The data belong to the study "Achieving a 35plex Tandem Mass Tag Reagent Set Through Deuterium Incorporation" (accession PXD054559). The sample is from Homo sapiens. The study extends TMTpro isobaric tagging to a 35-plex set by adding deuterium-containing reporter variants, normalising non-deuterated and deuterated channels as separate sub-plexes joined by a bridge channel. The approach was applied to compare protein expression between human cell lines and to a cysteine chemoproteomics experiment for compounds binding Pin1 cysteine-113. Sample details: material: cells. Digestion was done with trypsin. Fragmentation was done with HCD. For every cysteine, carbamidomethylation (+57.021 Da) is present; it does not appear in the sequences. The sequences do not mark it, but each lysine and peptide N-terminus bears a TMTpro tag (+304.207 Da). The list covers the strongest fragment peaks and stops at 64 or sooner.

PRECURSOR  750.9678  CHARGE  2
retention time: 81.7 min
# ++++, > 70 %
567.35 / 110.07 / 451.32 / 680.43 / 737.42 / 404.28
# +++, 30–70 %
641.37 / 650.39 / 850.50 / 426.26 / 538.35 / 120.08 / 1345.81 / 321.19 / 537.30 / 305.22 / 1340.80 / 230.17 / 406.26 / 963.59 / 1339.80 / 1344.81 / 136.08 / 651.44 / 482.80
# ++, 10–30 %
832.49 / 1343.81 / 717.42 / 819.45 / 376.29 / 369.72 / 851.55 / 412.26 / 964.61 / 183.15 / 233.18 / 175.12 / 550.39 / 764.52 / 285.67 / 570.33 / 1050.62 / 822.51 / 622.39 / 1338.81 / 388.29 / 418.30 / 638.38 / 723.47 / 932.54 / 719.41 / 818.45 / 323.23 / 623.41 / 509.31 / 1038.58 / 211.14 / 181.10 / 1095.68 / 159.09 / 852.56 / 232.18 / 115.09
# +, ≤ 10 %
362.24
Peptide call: TMLSLLSK
Certainty: almost certain
Modified residues: only the fixed ones; Formula: C55[13C]14H123N11[15N]4O18S; Theoretical neutral mass: 1499.9242 Da; Mass error: -2.1 ppm; Explained intensity: 34%; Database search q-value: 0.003; From protein: Rab3 GTPase-activating protein non-catalytic subunit (RAB3GAP2, Q9H2M9); Residues: 796-803; Observed mass: 1499.921 Da; Peptide ends: one end was not made by the enzyme; Order not shown by the fragments: none
Marked peaks: 305.22 tag ion, 406.26 b1+, 451.32 y1+, 509.31 a2+, 537.30 b2+, 538.35 y2+, 622.39 a3+, 650.39 b3+, 651.44 y3+, 719.41 b4-H2O+, 737.42 b4+, 764.52 y4+, 822.51 a5+, 832.49 b5-H2O+, 850.50 b5+, 851.55 y5+, 963.59 b6+, 1050.62 b7+, 1095.68 y7+